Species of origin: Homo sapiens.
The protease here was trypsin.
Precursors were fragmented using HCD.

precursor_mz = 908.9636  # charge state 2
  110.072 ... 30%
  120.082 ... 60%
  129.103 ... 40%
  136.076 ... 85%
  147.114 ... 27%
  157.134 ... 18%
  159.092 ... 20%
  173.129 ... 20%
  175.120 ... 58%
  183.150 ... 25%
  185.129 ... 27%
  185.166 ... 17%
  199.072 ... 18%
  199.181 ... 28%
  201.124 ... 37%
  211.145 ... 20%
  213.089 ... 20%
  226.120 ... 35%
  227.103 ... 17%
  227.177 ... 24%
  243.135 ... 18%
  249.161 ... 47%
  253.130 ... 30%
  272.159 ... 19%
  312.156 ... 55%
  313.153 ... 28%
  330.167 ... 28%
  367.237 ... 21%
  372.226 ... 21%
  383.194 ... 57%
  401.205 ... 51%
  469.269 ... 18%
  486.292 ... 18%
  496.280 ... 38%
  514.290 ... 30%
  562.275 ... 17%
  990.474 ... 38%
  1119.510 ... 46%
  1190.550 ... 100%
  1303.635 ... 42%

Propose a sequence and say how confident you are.
ESLALIAEQ(deam)GLENSWR - strong, 95% or ESLALIAEQGLEN(deam)SWR - very weak, 5%
Localization is not certain.

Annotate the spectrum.
y(10) = 1190.550 | y(1) = 175.120 | b(4)-H2O = 383.194 | b(3)-H2O = 312.156 | b(4) = 401.205 | y(9) = 1119.510 | y(11) = 1303.635 | y(8) = 990.474 | b(5)-H2O = 496.280 | internal-SL = 201.124 | b(5) = 514.290 | b(3) = 330.167 | internal-LI-CO = 199.181 | internal-LA = 185.129 | internal-LI = 227.177 | internal-SL-CO = 173.129 | Imm-W = 159.092 | internal-LA-CO = 157.134 | internal-LE = 243.135 | a(5) = 486.292 | b(2)-H2O = 199.072 | y(4) = 562.275

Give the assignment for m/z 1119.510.
m/z 1119.510, ion y(9), the last 9 residues (EQGLENSWR), charge 1+.

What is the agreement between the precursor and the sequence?
We calculate m/z 908.9574, so the error is +6.8 ppm.